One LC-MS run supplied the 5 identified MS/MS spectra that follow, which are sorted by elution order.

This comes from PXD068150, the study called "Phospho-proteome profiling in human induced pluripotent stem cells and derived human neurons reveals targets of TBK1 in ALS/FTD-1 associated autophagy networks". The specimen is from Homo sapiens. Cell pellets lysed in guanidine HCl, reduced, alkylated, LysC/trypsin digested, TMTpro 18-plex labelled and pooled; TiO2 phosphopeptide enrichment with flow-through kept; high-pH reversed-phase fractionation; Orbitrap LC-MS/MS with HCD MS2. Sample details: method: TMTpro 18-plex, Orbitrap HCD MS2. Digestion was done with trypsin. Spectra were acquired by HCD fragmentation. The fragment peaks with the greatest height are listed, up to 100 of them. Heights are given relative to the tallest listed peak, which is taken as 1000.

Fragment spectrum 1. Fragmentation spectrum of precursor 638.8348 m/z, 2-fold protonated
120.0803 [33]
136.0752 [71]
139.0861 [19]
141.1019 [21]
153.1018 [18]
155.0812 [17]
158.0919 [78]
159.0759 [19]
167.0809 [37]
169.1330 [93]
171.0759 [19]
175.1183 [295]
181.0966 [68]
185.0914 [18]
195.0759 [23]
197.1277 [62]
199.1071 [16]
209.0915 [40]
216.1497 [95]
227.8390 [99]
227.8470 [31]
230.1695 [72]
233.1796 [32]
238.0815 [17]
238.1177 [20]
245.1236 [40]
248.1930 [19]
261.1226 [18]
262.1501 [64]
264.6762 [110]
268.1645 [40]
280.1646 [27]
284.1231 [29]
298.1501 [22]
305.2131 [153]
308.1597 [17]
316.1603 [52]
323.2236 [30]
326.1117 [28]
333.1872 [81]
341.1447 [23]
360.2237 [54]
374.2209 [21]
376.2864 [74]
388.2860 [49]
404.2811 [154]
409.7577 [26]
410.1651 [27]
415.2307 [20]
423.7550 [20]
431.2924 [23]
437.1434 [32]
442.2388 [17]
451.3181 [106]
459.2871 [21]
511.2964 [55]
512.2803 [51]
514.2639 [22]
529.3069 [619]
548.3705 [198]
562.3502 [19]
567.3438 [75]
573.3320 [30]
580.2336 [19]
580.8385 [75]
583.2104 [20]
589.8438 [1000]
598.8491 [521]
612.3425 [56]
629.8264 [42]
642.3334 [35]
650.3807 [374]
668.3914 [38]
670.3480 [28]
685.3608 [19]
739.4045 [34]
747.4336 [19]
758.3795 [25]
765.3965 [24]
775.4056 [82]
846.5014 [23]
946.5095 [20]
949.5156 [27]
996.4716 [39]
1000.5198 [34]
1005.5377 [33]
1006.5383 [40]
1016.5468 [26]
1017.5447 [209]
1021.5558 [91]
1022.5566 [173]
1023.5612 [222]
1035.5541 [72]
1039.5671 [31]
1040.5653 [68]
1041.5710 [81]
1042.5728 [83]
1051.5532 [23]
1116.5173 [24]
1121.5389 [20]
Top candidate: [TMTpro]-VYT[Phospho]PVASR (99%)
Theoretical neutral mass: 1275.6549 Da | Bond coverage: 6 of 7 | Protein match: E3 ubiquitin-protein ligase RAD18 (RAD18, Q9NS91)
Annotation: Y immonium = 136.0752, y1-NH3+ = 158.0919, internal AS = 159.0759, internal PV-CO = 169.1330, y1+ = 175.1183, internal PV = 197.1277, y2-NH3+ = 245.1236, y2+ = 262.1501, internal PVA = 268.1645, intact tag = 305.2131, y3-NH3+ = 316.1603, y3+ = 333.1872, a1+ = 376.2864, b1+ = 404.2811, y4-NH3+ = 415.2307, y5-H2O+ = 511.2964, y5-NH3+ = 512.2803, y5+ = 529.3069, b2+ = 567.3438, parent-H3PO4++ = 589.8438, y6-H3PO4+ = 612.3425, parent-H2O++ = 629.8264, b3-H3PO4+ = 650.3807, b4-H3PO4+ = 747.4336, y7-H3PO4+ = 775.4056, b5-H3PO4+ = 846.5014

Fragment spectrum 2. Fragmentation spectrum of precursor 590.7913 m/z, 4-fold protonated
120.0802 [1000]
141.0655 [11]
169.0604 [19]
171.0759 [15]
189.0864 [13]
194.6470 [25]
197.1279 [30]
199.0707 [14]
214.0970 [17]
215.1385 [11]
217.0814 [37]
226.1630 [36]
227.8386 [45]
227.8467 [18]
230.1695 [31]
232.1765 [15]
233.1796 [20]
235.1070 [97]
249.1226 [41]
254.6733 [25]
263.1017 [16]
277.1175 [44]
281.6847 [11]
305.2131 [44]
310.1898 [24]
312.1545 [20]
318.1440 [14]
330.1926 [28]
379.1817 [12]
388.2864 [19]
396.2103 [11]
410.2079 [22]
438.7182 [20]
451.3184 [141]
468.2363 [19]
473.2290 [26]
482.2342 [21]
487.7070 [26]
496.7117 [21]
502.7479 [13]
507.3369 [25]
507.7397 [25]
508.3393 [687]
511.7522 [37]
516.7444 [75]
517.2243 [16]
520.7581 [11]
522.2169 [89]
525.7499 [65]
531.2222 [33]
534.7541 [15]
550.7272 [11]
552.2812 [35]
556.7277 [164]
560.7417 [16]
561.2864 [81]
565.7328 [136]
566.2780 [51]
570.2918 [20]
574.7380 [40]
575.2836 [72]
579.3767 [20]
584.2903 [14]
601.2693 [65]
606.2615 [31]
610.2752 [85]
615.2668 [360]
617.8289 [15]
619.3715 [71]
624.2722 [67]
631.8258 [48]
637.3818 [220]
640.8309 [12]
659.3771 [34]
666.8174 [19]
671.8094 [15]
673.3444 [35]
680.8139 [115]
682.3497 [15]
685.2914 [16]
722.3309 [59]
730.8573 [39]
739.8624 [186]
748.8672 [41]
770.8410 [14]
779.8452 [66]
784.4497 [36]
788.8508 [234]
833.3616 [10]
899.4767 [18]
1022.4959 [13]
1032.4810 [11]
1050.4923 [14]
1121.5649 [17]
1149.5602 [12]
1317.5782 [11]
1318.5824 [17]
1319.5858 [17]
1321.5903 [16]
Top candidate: [TMTpro]-RES[Phospho]C[Carbamidomethyl]GSSVLTDFEGK[TMTpro] (99%)
Theoretical neutral mass: 2359.1376 Da | Bond coverage: 11 of 14 | Protein match: Zinc finger protein 185 (ZNF185, O15231)
Annotation: F immonium = 120.0802, internal TD-CO = 189.0864, internal LT-H2O = 197.1279, internal TD-H2O = 199.0707, internal LT = 215.1385, internal TD = 217.0814, y1++ = 226.1630, internal DF-CO = 235.1070, internal FE-CO = 249.1226, y2++ = 254.6733, internal DF = 263.1017, internal FE = 277.1175, intact tag = 305.2131, y3-H2O++ = 310.1898, b3-H3PO4++ = 330.1926, b3++ = 379.1817, b4-H3PO4++ = 410.2079, b5-H3PO4++ = 438.7182, y1+ = 451.3184, b6-H3PO4++ = 482.2342, b5++ = 487.7070, y2+ = 508.3393, b6-H2O++ = 522.2169, b7-H3PO4++ = 525.7499, b6++ = 531.2222, b7-H2O++ = 565.7328, b7++ = 574.7380, b8-H3PO4++ = 575.2836, b8-H2O++ = 615.2668, y3-H2O+ = 619.3715, b8++ = 624.2722, b9-H3PO4++ = 631.8258, y3+ = 637.3818, b3-H3PO4+ = 659.3771, b9-H2O++ = 671.8094, b9++ = 680.8139, b10-H3PO4++ = 682.3497, b10-H2O++ = 722.3309, b11-H3PO4++ = 739.8624, b11-H2O++ = 779.8452, y4+ = 784.4497, b11++ = 788.8508, y5+ = 899.4767, b7-H3PO4+ = 1050.4923, b8-H3PO4+ = 1149.5602

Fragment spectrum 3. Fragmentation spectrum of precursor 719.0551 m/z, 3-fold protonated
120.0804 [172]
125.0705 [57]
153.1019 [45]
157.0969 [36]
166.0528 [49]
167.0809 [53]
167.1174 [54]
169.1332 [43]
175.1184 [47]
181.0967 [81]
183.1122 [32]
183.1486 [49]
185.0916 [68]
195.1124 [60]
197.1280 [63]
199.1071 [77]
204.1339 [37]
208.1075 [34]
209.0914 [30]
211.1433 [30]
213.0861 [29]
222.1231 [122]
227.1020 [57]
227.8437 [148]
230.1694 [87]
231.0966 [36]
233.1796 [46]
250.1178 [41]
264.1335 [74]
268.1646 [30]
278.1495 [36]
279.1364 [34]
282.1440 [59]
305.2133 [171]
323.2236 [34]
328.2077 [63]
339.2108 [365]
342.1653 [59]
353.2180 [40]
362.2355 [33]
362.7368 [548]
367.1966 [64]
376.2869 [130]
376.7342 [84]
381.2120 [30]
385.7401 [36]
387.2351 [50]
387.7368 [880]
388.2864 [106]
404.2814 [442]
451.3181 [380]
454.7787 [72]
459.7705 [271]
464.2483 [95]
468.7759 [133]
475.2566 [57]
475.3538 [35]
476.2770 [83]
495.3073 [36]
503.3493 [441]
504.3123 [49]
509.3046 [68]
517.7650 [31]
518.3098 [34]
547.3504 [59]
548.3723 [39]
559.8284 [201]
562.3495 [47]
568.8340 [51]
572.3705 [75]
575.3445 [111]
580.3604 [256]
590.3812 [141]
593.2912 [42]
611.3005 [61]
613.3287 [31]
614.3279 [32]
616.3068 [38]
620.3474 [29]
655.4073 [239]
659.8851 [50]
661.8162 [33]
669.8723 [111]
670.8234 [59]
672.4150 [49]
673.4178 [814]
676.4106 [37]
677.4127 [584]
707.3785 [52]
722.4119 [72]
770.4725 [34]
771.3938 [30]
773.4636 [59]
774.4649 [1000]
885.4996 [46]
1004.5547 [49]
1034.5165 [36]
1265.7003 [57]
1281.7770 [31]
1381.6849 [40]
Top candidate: [TMTpro]-VVST[Phospho]PPSVTEPPEK[TMTpro] (98%)
Theoretical neutral mass: 2154.1470 Da | Bond coverage: 9 of 13 | Protein match: A-kinase anchor protein 1, mitochondrial (AKAP1, Q92667)
Annotation: internal PS-CO = 157.0969, internal PS-H2O = 167.0809, internal PP-CO = 167.1174, internal PS = 185.0916, internal PP = 195.1124, internal EP-CO = 199.1071, internal EP-H2O = 209.0914, internal TE-H2O = 213.0861, internal EP = 227.1020, internal TE = 231.0966, internal PPS-H2O = 264.1335, internal PPS = 282.1440, intact tag = 305.2133, y3++ = 339.2108, a1+ = 376.2869, internal PPSV = 381.2120, y4++ = 387.7368, b1+ = 404.2814, y1+ = 451.3181, a2+ = 475.3538, b2+ = 503.3493, y2-H2O+ = 562.3495, b3-H2O+ = 572.3705, y2+ = 580.3604, b3+ = 590.3812, internal PPSVTE = 611.3005, b4-H3PO4+ = 673.4178, y3+ = 677.4127, b5-H3PO4+ = 770.4725, b4+ = 771.3938, y4+ = 774.4649, y5-H2O+ = 885.4996, y6+ = 1004.5547, b7-H2O+ = 1034.5165, b10+ = 1381.6849

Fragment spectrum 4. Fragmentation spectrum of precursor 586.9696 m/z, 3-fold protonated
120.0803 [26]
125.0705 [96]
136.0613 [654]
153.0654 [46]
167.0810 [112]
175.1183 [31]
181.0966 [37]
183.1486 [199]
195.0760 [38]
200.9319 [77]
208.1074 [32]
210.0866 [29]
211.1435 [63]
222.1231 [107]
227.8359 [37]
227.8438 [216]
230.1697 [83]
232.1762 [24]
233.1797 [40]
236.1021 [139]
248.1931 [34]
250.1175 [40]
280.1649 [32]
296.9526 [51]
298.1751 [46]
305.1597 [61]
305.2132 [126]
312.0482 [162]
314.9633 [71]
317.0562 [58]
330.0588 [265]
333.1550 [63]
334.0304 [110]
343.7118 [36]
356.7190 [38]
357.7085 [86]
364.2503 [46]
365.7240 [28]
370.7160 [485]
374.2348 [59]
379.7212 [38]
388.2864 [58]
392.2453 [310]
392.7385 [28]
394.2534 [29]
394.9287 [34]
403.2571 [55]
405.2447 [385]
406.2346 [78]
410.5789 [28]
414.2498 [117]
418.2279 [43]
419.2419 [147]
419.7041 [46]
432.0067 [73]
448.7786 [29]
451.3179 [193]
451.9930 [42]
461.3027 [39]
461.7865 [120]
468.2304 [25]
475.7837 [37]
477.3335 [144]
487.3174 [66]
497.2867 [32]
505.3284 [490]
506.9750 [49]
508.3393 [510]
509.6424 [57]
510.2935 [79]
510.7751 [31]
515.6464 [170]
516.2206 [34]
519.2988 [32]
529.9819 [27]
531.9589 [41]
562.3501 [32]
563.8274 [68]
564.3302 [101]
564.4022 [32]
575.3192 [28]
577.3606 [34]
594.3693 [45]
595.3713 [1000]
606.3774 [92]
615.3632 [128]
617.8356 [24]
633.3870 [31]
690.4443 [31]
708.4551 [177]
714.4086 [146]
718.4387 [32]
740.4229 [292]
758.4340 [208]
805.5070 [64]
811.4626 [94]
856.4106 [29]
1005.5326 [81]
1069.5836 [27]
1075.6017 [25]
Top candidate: [TMTpro]-SITS[Phospho]T[Phospho]PLSGK[TMTpro] (98%)
Theoretical neutral mass: 1757.8863 Da | Bond coverage: 8 of 9 | Protein match: Ankycorbin (RAI14, Q9P0K7)
Annotation: internal PLS-H2O = 280.1649, internal PLS = 298.1751, intact tag = 305.2132, a1+ = 364.2503, b1+ = 392.2453, y5-H2O++ = 394.2534, y5++ = 403.2571, y1+ = 451.3179, a2+ = 477.3335, b2-H2O+ = 487.3174, b2+ = 505.3284, y2+ = 508.3393, y3-H2O+ = 577.3606, y3+ = 595.3713, b3+ = 606.3774, y4-H2O+ = 690.4443, y4+ = 708.4551, y5+ = 805.5070, b5-H3PO4+ = 856.4106

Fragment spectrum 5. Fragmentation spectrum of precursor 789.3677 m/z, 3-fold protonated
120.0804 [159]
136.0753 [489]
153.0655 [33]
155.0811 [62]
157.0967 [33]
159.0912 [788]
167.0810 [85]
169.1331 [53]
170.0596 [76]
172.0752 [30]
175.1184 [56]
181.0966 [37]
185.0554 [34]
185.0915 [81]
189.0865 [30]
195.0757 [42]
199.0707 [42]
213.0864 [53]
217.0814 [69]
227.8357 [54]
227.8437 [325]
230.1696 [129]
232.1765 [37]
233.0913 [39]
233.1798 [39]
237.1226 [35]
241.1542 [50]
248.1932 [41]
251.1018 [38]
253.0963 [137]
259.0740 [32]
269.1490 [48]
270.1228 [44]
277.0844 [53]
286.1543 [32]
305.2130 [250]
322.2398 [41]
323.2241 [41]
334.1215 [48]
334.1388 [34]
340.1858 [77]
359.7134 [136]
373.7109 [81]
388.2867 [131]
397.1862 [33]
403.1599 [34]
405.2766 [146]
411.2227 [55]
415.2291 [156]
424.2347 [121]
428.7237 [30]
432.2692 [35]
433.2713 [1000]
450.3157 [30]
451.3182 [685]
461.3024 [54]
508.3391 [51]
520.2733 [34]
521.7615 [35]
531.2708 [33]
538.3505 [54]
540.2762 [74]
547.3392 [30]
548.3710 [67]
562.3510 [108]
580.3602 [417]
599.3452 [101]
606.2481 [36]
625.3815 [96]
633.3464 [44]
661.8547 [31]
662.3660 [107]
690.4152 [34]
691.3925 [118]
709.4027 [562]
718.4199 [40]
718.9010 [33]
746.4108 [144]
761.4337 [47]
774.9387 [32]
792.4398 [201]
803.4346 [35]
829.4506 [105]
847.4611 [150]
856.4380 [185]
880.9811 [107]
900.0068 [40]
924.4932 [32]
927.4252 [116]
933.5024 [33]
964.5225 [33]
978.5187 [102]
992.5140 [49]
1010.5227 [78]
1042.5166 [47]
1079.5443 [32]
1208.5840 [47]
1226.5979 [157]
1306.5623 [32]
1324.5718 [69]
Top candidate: [TMTpro]-QPS[Phospho]FTYSEWM[Oxidation]EEK[TMTpro] (99%)
Theoretical neutral mass: 2365.0835 Da | Bond coverage: 6 of 12 | Protein match: Tyrosine-protein phosphatase non-receptor type 5 (PTPN5, P54829)
Annotation: F immonium = 120.0804, Y immonium = 136.0753, W immonium = 159.0912, internal SE-CO = 189.0865, internal SE-H2O = 199.0707, internal SE = 217.0814, internal YS-H2O = 233.0913, internal YS = 251.1018, internal M[Oxidation]E-H2O = 259.0740, internal M[Oxidation]E = 277.0844, intact tag = 305.2130, internal WM[Oxidation] = 334.1215, internal SEW = 403.1599, a1+ = 405.2766, y4++ = 428.7237, b1+ = 433.2713, y1+ = 451.3182, y5++ = 521.7615, y2-H2O+ = 562.3510, y2+ = 580.3602, b3-H3PO4+ = 599.3452, y3-H2O+ = 691.3925, y3+ = 709.4027, b4-H3PO4+ = 746.4108, y4-CH4SO+ = 792.4398, b5-H3PO4+ = 847.4611, y4+ = 856.4380, b5-H2O+ = 927.4252, y5-CH4SO+ = 978.5187, b6-H3PO4+ = 1010.5227, y5+ = 1042.5166, b8-H3PO4+ = 1226.5979, b8-H2O+ = 1306.5623, b8+ = 1324.5718